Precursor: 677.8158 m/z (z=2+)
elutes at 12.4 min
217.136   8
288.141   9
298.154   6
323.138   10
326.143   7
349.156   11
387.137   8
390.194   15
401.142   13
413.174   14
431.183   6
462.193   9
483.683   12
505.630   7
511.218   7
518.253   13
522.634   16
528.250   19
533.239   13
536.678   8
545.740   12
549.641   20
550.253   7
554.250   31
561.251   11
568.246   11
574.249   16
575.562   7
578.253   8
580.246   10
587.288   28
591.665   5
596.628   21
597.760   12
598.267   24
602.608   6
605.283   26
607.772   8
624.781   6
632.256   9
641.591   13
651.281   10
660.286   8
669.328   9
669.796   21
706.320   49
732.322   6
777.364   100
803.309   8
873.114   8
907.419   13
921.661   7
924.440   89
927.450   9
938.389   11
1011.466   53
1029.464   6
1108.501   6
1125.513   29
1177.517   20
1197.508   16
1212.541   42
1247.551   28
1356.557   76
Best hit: AASNSFATSQDAGK (confident)
Theoretical neutral mass: 1353.6161 Da
Precursor error: +0.7 ppm
Cleavages seen: 9 of 13
Protein match: Fibroin 2C (A0A8K1W4D4)
Location: 411-424
Assigned peaks:
326.143: b(4)-H2O
390.194: y(4)
413.174: b(5)-H2O
431.183: b(5)
518.253: y(5)
554.250: y(11)-H2O^2
578.253: b(6)
597.760: y(12)-H2O^2
598.267: y(12)-NH3^2
605.283: y(6)
632.256: b(7)-NH3
706.320: y(7)
732.322: b(8)-H2O
777.364: y(8)
907.419: y(9)-NH3
924.440: y(9)
1011.466: y(10)
1125.513: y(11)
1212.541: y(12)

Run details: Peptides were produced with trypsin as the protease. Acquisition instrument: timsTOF Pro.